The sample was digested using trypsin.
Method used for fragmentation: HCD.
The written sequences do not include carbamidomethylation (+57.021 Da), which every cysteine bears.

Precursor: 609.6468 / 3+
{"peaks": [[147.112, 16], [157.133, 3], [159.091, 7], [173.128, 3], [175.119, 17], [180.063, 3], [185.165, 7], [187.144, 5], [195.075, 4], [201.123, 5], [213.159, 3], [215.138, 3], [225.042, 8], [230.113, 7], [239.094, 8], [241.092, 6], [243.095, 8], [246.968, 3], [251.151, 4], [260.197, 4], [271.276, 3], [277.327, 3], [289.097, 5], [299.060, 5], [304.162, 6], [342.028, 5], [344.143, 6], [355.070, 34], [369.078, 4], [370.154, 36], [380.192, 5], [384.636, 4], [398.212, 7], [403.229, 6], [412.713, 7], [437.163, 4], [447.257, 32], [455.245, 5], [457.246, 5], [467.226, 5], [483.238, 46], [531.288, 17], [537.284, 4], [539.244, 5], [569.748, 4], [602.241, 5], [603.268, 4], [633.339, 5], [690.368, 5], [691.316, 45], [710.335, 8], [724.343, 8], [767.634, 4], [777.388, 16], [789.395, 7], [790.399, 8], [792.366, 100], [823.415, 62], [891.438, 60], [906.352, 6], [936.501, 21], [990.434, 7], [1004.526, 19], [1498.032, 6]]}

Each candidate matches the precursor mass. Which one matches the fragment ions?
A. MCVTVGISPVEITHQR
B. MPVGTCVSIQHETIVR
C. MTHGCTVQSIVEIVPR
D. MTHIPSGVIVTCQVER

Select D (MTHIPSGVIVTCQVER). Count of matched b and y ions: 1 for A, 2 for B, 2 for C and 13 for D.

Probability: 99%
What each peak is: 792.366 y6 | 823.415 b8 | 891.438 y7 | 483.238 b4 | 691.316 y5 | 370.154 b3 | 936.501 b9 | 1004.526 y8 | 531.288 y4 | 175.119 y1 | 724.343 b7 | 185.165 internal VI-CO | 789.395 y14-NH3^2+ | 304.162 y2 | 403.229 y3 | 289.097 internal CQ | 455.245 a4 | 201.123 internal VT | 251.151 internal HI | 173.128 internal VT-CO | 213.159 internal VI